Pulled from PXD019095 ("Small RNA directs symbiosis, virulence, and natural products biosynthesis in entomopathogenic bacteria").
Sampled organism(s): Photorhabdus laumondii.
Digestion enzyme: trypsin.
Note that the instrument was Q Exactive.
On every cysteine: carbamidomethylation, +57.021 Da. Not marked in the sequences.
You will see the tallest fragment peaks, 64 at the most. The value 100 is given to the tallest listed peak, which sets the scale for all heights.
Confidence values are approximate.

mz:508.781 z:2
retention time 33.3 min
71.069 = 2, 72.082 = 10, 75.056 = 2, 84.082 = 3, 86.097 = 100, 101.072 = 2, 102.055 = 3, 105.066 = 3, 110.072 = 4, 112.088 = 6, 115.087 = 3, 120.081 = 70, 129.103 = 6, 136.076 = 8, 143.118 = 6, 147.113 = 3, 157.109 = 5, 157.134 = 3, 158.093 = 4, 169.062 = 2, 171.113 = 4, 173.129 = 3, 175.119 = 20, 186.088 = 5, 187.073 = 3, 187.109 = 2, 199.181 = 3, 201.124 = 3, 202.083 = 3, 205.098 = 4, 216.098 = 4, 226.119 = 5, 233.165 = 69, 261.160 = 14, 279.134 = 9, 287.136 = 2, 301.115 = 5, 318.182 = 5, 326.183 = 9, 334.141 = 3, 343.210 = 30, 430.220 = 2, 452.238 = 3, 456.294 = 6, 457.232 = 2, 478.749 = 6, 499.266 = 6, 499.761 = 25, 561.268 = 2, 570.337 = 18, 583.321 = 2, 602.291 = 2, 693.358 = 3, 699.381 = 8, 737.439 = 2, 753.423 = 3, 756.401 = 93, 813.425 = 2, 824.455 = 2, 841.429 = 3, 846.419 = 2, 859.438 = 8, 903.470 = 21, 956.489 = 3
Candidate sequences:
  LFGENIPAR - 0.99
Modifications: none
Calculated monoisotopic mass: 1015.5451 Da
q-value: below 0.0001
From protein: DNA ligase (ligA, Q7MBH2)
Protein's organism: Photorhabdus laumondii
Precursor neutral mass: 1015.547 Da
Residues the ladder does not order: P7-A8
Identified fragments: imm. L/I (86.097), y7 (756.401), imm. F (120.081), a2 (233.165), y3 (343.210), y8 (903.470), y1 (175.119), y5 (570.337), b2 (261.160), y3-NH3 (326.183), y6 (699.381), y4 (456.294), imm. R-NH3 (112.088), b3 (318.182), y1-H2O (157.109), int. GEN (301.115), y1-NH3 (158.093), int. FG (205.098), y8^2 (452.238), int. FGE (334.141), imm. E (102.055), int. GE (187.073), b5 (561.268), int. GE-H2O (169.062)